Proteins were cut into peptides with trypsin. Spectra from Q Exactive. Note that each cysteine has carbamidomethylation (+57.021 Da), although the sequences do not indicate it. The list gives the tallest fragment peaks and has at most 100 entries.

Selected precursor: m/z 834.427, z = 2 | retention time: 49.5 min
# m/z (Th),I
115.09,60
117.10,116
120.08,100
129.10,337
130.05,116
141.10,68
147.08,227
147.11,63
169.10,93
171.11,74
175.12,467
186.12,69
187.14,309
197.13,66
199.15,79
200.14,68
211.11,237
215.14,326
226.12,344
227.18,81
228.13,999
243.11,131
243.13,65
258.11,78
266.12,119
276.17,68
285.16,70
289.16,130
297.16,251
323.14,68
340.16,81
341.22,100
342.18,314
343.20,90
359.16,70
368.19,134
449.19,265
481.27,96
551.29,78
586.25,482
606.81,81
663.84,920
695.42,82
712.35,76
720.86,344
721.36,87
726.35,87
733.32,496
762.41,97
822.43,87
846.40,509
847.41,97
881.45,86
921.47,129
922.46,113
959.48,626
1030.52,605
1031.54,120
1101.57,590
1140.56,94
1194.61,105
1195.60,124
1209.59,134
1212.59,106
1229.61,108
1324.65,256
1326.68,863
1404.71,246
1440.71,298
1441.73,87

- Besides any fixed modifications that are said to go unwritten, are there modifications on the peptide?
  The answer is no.

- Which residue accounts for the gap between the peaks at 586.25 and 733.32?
  For a gap of 147.07, the match is phenylalanine (F), with residue mass 147.07.

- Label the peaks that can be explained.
  175.12 y(1) +R; 289.16 y(3) +GG; 449.19 y(4) +C; 586.25 y(5) +H; 733.32 y(6) +F; 846.40 y(7) +L; 959.48 y(8) +L; 1030.52 y(9) +A; 1101.57 y(10) +A; 551.29 y(10)(2+); 1229.61 y(11) +Q; 1326.68 y(12) +P; 663.84 y(12)(2+); 1440.71 y(13) +N; 720.86 y(13)(2+); 228.13 b(2) +VQ; 342.18 b(3) +N; 1212.59 y(11)-17; 606.81 y(11)-17(2+); 712.35 y(13)-17(2+); 211.11 b(2)-17; 200.14 a(2); 226.12 int PQ; 227.18 int LL; 243.11 int QN; 297.16 int PQA; 340.16 int QNP; 368.19 int PQAA; 481.27 int PQAAL; 120.08 imm(F)

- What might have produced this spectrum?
  VQNPQAALLFHCGGR (secure, 99%)

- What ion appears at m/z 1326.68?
  The ion observed at m/z 1326.68 is y(12). It represents the last 12 residues (PQAALLFHCGGR), charge 1+.

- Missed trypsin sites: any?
  No.